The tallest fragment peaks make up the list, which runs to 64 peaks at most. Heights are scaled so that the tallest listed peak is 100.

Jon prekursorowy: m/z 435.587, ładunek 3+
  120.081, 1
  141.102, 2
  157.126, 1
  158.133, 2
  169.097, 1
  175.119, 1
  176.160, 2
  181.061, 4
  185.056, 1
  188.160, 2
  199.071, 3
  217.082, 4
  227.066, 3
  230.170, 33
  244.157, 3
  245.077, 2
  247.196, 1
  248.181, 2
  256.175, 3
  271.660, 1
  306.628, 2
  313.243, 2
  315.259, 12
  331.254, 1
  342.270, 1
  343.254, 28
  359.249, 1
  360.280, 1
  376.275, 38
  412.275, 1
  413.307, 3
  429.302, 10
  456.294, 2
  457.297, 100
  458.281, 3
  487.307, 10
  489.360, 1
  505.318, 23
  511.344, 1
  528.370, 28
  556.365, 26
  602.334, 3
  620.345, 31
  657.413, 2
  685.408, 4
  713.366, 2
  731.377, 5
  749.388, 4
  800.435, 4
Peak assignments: 217.082 -> internal-ED-CO; 227.066 -> internal-ED-H2O; 230.170 -> intact tag; 244.157 -> y2-H2O(2+); 245.077 -> internal-ED; 315.259 -> a1; 343.254 -> b1; 359.249 -> y1-NH3; 376.275 -> y1; 429.302 -> a2; 457.297 -> b2; 487.307 -> y2-H2O; 505.318 -> y2; 528.370 -> a3; 556.365 -> b3; 602.334 -> y3-H2O; 620.345 -> y3; 657.413 -> a4; 685.408 -> b4; 731.377 -> y4-H2O; 749.388 -> y4; 800.435 -> b5
Leading candidate: [TMT6plex]-INVEDEK[TMT6plex] [almost certain]
Molecular formula: C51[13C]8H99N11[15N]2O19 | Explained intensity: 89% | Bonds covered: 6 of 6 | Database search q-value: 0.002 | From protein: Serine protease inhibitor 77Ba (Spn77Ba, Q0E8C8) | Position in protein: 130-136 | Organism: Drosophila melanogaster | Order taken from the database: none

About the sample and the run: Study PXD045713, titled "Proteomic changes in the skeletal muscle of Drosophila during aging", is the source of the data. Species sampled: Drosophila melanogaster. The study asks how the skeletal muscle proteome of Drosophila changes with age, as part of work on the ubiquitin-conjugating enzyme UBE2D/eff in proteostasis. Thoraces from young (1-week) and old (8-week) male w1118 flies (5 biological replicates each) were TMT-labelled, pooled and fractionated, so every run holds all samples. Sample conditions: run type: fraction series; strain: w1118; material: thorax (skeletal muscle), male; mixed conditions: age 1 week and 8 weeks; fraction: 7. enzyme=trypsin. For these measurements the instrument was Orbitrap Fusion and fragmentation was done by HCD.